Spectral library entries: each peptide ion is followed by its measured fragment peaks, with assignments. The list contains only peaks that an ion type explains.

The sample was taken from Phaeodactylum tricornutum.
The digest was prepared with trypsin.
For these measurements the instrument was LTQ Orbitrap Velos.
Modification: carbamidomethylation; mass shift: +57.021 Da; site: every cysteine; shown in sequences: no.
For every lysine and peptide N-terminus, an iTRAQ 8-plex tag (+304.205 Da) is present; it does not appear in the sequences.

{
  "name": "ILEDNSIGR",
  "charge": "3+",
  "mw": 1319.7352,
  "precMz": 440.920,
  "moz": [102.055, 175.119, 215.139, 232.140, 243.134, 345.224, 358.163, 390.298, 418.292, 432.256, 443.222, 528.290, 531.377, 546.297, 643.314, 644.297, 660.421, 661.326, 772.356, 773.342, 775.447, 790.368, 886.422, 903.456],
  "y": [14, 3, 6, 16, 12, 16, 3, 5, 100, 19, 3, 3, 35, 21, 5, 11, 9, 46, 12, 12, 9, 35, 4, 9],
  "label": ["imm(E)", "y1", "internal-LE-CO", "y2", "internal-LE", "y3", "internal-LED", "a1", "b1", "y4", "y8-H2O²⁺", "y5-H2O", "b2", "y5", "y6-H2O", "y6-NH3", "b3", "y6", "y7-H2O", "y7-NH3", "b4", "y7", "y8-NH3", "y8"]
}
Certainty: 99%

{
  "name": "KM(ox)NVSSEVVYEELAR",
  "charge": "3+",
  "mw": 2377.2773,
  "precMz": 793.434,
  "moz": [175.119, 359.240, 369.257, 488.283, 499.797, 549.330, 592.848, 617.324, 700.885, 750.419, 772.099, 780.389, 787.757, 799.952, 879.459, 978.525, 1107.575, 1194.597, 1281.632],
  "y": [8, 5, 10, 5, 11, 10, 4, 5, 11, 8, 100, 13, 8, 7, 15, 10, 8, 8, 20],
  "label": ["y1", "y3", "b1²⁺", "y4", "b3²⁺", "b4²⁺", "b5²⁺", "y5", "b7²⁺", "b8²⁺", "precursor-CH4SO³⁺", "y6", "precursor-NH3³⁺", "b9²⁺", "y7", "y8", "y9", "y10", "y11"]
}
Certainty: 99%

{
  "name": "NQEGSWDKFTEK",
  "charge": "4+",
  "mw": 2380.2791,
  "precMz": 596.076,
  "moz": [102.055, 159.092, 305.210, 419.253, 451.315, 547.314, 580.358, 630.888, 676.354, 681.406, 688.401, 733.370, 777.407, 781.442, 820.407, 824.960, 828.475, 844.463, 850.941, 853.468, 917.990],
  "y": [20, 37, 41, 46, 100, 59, 53, 30, 18, 60, 57, 22, 50, 30, 30, 20, 27, 13, 12, 75, 19],
  "label": ["imm(E)", "imm(W)", "whole tag", "b1", "y1", "b2", "y2", "y5²⁺", "b3", "y3", "y6²⁺", "b4", "b8²⁺", "y7²⁺", "b5", "y8²⁺", "y4", "y9-H2O²⁺", "b9²⁺", "y9²⁺", "y10²⁺"]
}
Certainty: 99%